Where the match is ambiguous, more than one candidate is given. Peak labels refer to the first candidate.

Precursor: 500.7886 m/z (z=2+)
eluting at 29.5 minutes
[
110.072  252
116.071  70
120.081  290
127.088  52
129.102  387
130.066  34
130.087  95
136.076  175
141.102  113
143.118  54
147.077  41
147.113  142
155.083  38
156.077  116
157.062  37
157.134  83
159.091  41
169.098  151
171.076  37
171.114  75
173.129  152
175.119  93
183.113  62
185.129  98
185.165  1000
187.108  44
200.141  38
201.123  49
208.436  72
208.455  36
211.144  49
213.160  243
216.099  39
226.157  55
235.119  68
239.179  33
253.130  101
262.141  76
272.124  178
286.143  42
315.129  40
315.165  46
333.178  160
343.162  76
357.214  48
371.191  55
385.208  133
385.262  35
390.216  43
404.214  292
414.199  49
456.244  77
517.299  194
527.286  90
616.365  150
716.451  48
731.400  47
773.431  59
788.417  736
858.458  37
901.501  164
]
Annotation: 147.113 is y(1) +K; 262.141 is y(2) +D; 333.178 is y(3) +A; 404.214 is y(4) +A; 517.299 is y(5) +I; 616.365 is y(6) +V; 731.400 is y(7) +D; 788.417 is y(8) +G; 901.501 is y(9) +L; 213.160 is b(2) +VL; 385.208 is b(4) +GD; 129.102 is y(1)-H2O; 130.087 is y(1)-NH3; 315.165 is y(3)-H2O; 185.165 is a(2); 357.214 is a(4); 143.118 is internal-LG-CO; 157.134 is internal-IA-CO; 171.114 is internal-LG; 185.129 is internal-IA; 272.124 is internal-GDV; 371.191 is internal-IAAD
Rank 1: VLGDVIAADK - 99%
PTMs: none; Molecular formula: C44H77N11O15; Precursor error: +2.6 ppm; Matched intensity: 60%; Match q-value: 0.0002

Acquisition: enzyme=trypsin. MS2 spectra: HCD, acquired on Q Exactive.